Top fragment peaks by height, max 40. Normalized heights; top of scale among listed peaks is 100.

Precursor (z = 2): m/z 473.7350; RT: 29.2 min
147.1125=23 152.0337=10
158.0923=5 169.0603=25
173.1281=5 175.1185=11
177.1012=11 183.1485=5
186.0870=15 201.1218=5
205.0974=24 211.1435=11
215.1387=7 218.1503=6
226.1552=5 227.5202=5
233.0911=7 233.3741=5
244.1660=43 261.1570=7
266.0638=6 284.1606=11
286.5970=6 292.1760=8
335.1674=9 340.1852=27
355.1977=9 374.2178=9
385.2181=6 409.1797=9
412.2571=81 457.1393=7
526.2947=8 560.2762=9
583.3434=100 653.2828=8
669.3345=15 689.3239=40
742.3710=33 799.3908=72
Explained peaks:
147.1125 y1
177.1012 a2
201.1218 y2-NH3
205.0974 b2
218.1503 y2
412.2571 y4
526.2947 y5
742.3710 y7
799.3908 y8
Proposed sequence: FGSENPPAK
P(correct): 0.99
Other possibilities: nothing close
Formula: C42H63N11O14
Calculated mass: 945.4556 Da
Backbone bonds with an ion: 6 of 8
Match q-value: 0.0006
Measured neutral mass: 945.455 Da
Order not fixed by the main ion series: S3-E4

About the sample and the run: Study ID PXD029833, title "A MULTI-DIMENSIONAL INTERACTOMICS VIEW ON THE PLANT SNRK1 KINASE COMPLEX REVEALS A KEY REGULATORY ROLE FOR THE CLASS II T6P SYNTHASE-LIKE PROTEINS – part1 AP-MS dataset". The sample originates from Arabidopsis thaliana. Enzyme used for proteolysis: trypsin.